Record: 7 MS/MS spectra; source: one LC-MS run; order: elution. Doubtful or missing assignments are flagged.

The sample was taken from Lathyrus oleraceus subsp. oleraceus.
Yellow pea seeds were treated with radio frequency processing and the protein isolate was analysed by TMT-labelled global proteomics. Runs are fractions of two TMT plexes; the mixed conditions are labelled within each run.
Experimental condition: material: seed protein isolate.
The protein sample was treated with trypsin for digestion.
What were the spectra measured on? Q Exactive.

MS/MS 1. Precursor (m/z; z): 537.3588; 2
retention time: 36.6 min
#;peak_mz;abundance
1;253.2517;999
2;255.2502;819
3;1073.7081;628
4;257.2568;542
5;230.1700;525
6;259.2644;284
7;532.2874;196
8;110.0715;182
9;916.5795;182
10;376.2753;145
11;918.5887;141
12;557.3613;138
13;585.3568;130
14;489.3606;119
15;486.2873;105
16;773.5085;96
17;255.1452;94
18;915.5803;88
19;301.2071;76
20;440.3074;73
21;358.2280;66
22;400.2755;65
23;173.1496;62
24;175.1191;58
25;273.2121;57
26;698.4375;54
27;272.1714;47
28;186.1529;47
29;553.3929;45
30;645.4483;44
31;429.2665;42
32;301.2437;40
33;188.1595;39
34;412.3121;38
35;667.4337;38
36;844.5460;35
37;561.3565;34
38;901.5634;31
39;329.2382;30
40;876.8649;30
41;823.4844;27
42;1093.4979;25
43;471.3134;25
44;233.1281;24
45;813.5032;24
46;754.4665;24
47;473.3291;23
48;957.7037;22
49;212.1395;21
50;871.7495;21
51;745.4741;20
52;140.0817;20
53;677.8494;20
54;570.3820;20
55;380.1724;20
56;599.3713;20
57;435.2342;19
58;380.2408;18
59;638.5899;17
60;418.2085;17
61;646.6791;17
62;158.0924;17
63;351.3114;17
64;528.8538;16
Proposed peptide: [+229.1629]-AGAGVLK[+229.1629], 0.90
Modified residues: a TMT 6/10/11-plex tag on the N-terminus and a TMT 6/10/11-plex tag on K7
Monoisotopic mass: 1072.7010 Da
Backbone bonds with an ion: 6 of 6
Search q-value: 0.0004
Peak identities:
y1	376.2753
y2	489.3606
y4	645.4483
y6	773.5085
b1	301.2071
b2	358.2280
b3	429.2665
b4	486.2873
b5	585.3568
b6	698.4375
a1	273.2121
a5	557.3613
prec	1073.7081
tag ion	230.1700

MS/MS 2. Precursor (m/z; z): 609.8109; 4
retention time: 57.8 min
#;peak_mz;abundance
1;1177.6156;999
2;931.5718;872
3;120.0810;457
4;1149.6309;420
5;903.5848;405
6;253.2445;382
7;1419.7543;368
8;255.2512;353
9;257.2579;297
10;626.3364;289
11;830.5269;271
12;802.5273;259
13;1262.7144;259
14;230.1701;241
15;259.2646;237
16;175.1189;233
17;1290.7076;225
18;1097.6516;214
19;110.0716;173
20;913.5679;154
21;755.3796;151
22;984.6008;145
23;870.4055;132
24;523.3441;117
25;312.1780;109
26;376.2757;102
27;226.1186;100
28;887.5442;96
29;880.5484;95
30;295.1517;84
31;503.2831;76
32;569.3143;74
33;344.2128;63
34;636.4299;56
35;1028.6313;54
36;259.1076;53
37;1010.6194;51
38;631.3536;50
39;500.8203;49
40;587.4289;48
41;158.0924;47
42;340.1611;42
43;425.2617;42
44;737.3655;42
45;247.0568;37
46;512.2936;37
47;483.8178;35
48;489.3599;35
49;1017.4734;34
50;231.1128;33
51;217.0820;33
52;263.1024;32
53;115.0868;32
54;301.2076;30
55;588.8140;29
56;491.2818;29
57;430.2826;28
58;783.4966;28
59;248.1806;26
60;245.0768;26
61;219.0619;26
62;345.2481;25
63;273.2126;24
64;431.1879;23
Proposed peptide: [+229.1629]-K[+229.1629]GWTPC[+45.9877]LEFDEGGSIHR, 0.90
Species: Pisum sativum
Peak identities:
y1	175.1189
y2	312.1780
y3	425.2617
y4	512.2936
y5	569.3143
y6	626.3364
y7	755.3796
y8	870.4055
y9	1017.4734
b1	587.4289
b3	830.5269
b4	931.5718
b5	1028.6313
b6	1177.6156
b7	1290.7076
b8	1419.7543
y1-NH3	158.0924
y2-NH3	295.1517
y7-H2O	737.3655
b4-H2O	913.5679
b5-H2O	1010.6194
a3	802.5273
a4	903.5848
a6	1149.6309
a7	1262.7144
internal DE-CO	217.0820
internal PC[+45.9877]-CO	219.0619
internal DE	245.0768
internal PC[+45.9877]	247.0568
internal FD	263.1024
Imm-H	110.0716
Imm-F	120.0810
tag ion	230.1701

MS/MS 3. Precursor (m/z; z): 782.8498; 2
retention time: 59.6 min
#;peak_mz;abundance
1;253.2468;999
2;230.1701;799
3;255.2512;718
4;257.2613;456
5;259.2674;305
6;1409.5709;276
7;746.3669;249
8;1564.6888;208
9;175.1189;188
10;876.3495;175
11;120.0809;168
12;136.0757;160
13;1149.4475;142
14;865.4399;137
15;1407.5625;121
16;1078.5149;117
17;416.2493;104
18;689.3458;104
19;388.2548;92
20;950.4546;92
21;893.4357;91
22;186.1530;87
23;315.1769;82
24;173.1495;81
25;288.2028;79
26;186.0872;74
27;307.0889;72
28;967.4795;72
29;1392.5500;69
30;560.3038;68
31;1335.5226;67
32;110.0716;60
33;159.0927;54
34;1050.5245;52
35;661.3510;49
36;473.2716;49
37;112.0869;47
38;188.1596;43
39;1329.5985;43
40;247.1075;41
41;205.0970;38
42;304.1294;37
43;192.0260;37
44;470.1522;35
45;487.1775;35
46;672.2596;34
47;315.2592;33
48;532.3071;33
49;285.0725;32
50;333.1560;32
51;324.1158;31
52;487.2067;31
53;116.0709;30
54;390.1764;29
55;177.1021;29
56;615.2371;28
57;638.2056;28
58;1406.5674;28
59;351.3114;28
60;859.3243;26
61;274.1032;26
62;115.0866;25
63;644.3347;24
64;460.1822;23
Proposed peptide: [+229.1629]-WGSEGFGQYC[+45.9877]R, 0.90
Species: Pisum sativum
Peak identities:
y1	175.1189
y2	324.1158
y3	487.1775
y4	615.2371
y5	672.2596
y7	876.3495
y10	1149.4475
b1	416.2493
b2	473.2716
b3	560.3038
b4	689.3458
b5	746.3669
b6	893.4357
b7	950.4546
b8	1078.5149
y2-NH3	307.0889
y3-NH3	470.1522
y7-NH3	859.3243
a1	388.2548
a3	532.3071
a4	661.3510
a6	865.4399
a8	1050.5245
prec	1564.6888
internal GSE	274.1032
internal FGQ	333.1560
internal GFGQ	390.1764
Imm-R-NH3	112.0869
Imm-F	120.0809
Imm-Y	136.0757
Imm-W	159.0927
tag ion	230.1701

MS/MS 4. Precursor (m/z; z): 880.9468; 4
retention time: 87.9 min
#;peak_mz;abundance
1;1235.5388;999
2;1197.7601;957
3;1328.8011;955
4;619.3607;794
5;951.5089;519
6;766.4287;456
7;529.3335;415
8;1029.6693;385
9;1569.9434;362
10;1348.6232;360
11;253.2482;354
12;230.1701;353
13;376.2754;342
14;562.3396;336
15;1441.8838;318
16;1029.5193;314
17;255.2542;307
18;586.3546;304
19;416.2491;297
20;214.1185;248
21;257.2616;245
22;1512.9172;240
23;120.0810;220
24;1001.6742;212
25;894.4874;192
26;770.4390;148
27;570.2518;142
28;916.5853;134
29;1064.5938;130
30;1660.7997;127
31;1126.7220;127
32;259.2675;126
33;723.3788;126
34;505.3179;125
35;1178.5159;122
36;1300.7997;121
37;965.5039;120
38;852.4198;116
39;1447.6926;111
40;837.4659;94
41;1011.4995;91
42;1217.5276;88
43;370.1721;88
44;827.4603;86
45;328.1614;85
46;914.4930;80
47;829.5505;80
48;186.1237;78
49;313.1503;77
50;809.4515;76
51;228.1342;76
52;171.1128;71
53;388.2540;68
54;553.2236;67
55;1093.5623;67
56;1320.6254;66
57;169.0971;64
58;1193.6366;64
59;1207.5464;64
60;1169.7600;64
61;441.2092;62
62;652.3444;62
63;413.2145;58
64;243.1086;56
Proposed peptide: [+229.1629]-WIGPSGSDC[+45.9877]GIVNVNIPTNGAEIGGAFGGEK[+229.1629], 0.90
Peak identities:
y1	376.2754
y2	505.3179
y3	562.3396
y4	619.3607
y5	766.4287
y6	837.4659
y7	894.4874
y8	951.5089
y9	1064.5938
y10	1193.6366
b1	416.2491
b2	529.3335
b3	586.3546
b5	770.4390
b6	827.4603
b7	914.4930
b8	1029.5193
b9	1178.5159
b10	1235.5388
b11	1348.6232
b12	1447.6926
b14	1660.7997
y12-H2O(2+)	652.3444
b6-H2O	809.4515
b8-H2O	1011.4995
b10-H2O	1217.5276
a1	388.2540
a10	1207.5464
a11	1320.6254
internal IG	171.1128
internal VN-CO	186.1237
internal VN	214.1185
internal NI	228.1342
internal NGA	243.1086
internal PTN	313.1503
internal NVN	328.1614
internal PTNG	370.1721
internal PTNGA	441.2092
internal PTNGAE	570.2518
Imm-F	120.0810
tag ion	230.1701

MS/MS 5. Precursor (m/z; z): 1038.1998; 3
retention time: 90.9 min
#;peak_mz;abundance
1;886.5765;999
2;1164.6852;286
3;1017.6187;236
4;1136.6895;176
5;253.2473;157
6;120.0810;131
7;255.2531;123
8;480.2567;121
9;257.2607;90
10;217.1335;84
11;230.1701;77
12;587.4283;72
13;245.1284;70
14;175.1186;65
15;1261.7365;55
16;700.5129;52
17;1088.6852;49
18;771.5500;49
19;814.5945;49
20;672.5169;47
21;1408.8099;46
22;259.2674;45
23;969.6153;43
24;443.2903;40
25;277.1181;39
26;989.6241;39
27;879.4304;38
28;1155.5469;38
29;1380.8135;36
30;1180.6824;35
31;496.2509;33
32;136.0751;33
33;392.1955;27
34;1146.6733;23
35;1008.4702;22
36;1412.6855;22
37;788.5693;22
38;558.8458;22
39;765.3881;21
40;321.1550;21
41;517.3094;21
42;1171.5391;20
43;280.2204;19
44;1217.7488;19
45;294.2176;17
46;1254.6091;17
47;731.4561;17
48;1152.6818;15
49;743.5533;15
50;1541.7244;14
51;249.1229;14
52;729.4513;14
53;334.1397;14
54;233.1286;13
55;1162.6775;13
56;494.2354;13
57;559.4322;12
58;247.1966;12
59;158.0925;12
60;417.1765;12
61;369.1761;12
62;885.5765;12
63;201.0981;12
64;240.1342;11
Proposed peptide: [+229.1629]-K[+229.1629]IADM[+15.9949]FPFFEGTVFENGIDAAYR, 0.98
Modified residues: a TMT 6/10/11-plex tag on the N-terminus, a TMT 6/10/11-plex tag on K1 and oxidation on M5
Monoisotopic mass: 3111.5781 Da
Backbone bonds with an ion: 15 of 22
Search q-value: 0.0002
Peak identities:
y1	175.1186
y4	480.2567
y7	765.3881
y8	879.4304
y9	1008.4702
y10	1155.5469
y11	1254.6091
y13	1412.6855
y14	1541.7244
b1	587.4283
b1(2+)	294.2176
b2	700.5129
b3	771.5500
b4	886.5765
b5(2+)	517.3094
b6	1180.6824
y1-NH3	158.0925
y2-NH3	321.1550
y3-NH3	392.1955
b5-CH4SO	969.6153
b6-H2O	1162.6775
a1	559.4322
a2	672.5169
a3	743.5533
a6	1152.6818
internal FP-CO	217.1335
internal FP	245.1284
internal FE-CO	249.1229
internal FE	277.1181
internal FEG	334.1397
Imm-F	120.0810
Imm-Y	136.0751
tag ion	230.1701

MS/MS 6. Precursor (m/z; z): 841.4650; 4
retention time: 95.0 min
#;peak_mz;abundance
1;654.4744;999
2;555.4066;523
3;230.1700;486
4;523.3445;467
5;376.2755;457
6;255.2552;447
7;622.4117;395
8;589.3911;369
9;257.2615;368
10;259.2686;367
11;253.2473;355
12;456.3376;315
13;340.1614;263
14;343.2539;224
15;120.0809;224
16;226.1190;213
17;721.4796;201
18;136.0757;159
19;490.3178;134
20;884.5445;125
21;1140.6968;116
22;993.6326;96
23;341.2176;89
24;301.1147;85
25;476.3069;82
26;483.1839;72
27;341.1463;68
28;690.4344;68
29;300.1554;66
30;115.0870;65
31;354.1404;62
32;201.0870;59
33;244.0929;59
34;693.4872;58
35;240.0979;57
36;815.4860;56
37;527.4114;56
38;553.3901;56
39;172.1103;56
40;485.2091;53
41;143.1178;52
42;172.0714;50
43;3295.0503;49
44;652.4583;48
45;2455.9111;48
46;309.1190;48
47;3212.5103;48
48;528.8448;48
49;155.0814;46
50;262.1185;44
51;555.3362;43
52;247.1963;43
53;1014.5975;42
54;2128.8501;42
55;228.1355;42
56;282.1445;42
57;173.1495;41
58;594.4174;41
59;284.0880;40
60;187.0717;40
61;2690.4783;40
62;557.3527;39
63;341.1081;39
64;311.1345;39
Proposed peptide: [+229.1629]-FVLPENANIEGISAIYQDGVLTVTVNK[+229.1629], 0.60
Peak identities:
y1	376.2755
y2	490.3178
y4	690.4344
b2	476.3069
b3	589.3911
b5	815.4860
Imm-F	120.0809
Imm-Y	136.0757
tag ion	230.1700

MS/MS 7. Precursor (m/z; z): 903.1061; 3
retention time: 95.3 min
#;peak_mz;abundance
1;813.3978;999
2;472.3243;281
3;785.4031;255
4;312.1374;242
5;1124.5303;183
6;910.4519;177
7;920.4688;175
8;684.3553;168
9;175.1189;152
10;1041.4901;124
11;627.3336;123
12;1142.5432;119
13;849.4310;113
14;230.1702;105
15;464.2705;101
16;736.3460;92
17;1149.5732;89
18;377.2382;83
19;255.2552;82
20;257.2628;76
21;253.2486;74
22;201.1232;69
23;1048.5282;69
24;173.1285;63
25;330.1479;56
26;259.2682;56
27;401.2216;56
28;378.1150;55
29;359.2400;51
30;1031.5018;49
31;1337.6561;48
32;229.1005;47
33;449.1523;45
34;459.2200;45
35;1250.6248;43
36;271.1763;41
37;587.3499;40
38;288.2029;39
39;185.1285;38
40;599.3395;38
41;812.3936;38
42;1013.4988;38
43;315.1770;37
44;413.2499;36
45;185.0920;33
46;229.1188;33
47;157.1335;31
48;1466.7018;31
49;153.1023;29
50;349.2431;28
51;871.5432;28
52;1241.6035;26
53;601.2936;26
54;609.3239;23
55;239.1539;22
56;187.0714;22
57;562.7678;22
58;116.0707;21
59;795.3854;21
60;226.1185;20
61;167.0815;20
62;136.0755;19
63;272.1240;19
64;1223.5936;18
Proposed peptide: [+229.1629]-FSYGEPMTVESTTQALC[+45.9877]DLALR, 0.90
Species: Pisum sativum
Peak identities:
y1	175.1189
y2	288.2029
y3	359.2400
y4	472.3243
y5	587.3499
y6	736.3460
y7	849.4310
y8	920.4688
y9	1048.5282
y10	1149.5732
y11	1250.6248
y12	1337.6561
y13	1466.7018
b1	377.2382
b2	464.2705
b3	627.3336
b4	684.3553
b5	813.3978
b6	910.4519
b7	1041.4901
b8	1142.5432
b9	1241.6035
y2-NH3	271.1763
y9-NH3	1031.5018
b3-H2O	609.3239
b5-H2O	795.3854
b8-H2O	1124.5303
b9-H2O	1223.5936
a1	349.2431
a3	599.3395
a5	785.4031
a7	1013.4988
internal AL-CO	157.1335
internal TV-CO	173.1285
internal AL	185.1285
internal GE	187.0714
internal TV	201.1232
internal PM	229.1005
internal VE	229.1188
internal PMT-H2O	312.1374
internal PMT	330.1479
internal LC[+45.9877]D	378.1150
internal ALC[+45.9877]D	449.1523
Imm-Y	136.0755
tag ion	230.1702